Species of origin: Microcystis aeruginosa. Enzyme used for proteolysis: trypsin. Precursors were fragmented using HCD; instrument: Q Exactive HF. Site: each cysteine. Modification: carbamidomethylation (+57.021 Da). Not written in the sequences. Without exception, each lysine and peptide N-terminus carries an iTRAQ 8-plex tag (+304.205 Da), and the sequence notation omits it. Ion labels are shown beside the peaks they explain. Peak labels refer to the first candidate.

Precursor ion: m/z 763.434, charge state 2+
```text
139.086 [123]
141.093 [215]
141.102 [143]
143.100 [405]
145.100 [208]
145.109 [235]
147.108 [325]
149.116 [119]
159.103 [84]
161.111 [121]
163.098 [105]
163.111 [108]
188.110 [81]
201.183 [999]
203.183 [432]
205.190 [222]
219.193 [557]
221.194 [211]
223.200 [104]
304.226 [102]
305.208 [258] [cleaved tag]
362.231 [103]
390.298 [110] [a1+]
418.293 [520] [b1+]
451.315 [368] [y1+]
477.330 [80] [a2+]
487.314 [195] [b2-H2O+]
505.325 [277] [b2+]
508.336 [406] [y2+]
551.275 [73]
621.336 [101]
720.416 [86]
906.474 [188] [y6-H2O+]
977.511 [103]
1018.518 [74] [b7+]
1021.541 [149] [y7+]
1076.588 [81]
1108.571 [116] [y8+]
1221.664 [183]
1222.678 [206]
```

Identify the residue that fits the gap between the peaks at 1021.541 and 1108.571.
Gap: 87.030 | Match: serine (S) | Residue mass: 87.032

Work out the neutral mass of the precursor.
A neutral mass of 1524.853 Da follows from (m/z − 1.00728) × 2.

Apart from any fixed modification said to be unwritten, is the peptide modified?
Yep: deamidation on N7.

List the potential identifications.
LSPETAN[+0.9840]GK
Certainty: 98%